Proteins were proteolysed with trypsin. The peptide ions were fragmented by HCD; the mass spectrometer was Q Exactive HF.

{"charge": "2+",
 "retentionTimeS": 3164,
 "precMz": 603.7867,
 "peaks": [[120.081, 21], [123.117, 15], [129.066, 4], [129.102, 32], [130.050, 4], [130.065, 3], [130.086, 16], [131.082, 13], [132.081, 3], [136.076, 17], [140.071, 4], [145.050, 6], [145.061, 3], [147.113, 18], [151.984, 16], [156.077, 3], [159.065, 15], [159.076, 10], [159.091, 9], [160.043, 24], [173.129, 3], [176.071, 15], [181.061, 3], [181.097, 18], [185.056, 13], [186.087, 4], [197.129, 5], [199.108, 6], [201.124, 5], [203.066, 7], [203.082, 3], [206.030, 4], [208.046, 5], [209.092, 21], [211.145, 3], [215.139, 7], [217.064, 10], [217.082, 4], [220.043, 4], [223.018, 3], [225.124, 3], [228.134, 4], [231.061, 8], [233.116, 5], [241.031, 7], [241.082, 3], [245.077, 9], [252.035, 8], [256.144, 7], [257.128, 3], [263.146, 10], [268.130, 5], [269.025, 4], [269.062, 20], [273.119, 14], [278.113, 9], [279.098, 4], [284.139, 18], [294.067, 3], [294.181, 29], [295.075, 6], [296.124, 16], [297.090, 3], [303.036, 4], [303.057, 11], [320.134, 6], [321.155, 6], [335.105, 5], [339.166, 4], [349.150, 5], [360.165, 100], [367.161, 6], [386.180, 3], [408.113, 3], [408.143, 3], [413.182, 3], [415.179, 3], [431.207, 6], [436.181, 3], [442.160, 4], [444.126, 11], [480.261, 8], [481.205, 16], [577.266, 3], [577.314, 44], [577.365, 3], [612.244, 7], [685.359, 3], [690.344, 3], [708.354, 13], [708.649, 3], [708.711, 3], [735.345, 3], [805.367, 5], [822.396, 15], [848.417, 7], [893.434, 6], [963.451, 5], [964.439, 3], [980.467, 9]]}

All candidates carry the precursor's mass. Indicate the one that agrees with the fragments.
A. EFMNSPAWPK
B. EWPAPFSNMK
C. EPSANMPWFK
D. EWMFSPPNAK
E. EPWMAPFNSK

Which one? C, EPSANMPWFK. For the b and y ions, the match counts are 2 for A, 2 for B, 8 for C, 1 for D and 3 for E.

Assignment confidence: 99%
Fragment assignments: y1 +K (147.113), y2 +F (294.181), y3 +W (480.261), y4 +P (577.314), y5 +M (708.354), y6 +N (822.396), y7 +A (893.434), y8 +S (980.467), y1-H2O (129.102), y1-NH3 (130.086), y6-NH3 (805.367), b2-H2O (209.092), b3-H2O (296.124), b4-H2O (367.161), b5-H2O (481.205), b6-H2O (612.244), a2 (199.108), internal SAN (273.119), internal MPW (415.179), internal PWF (431.207), F immonium (120.081), W immonium (159.091)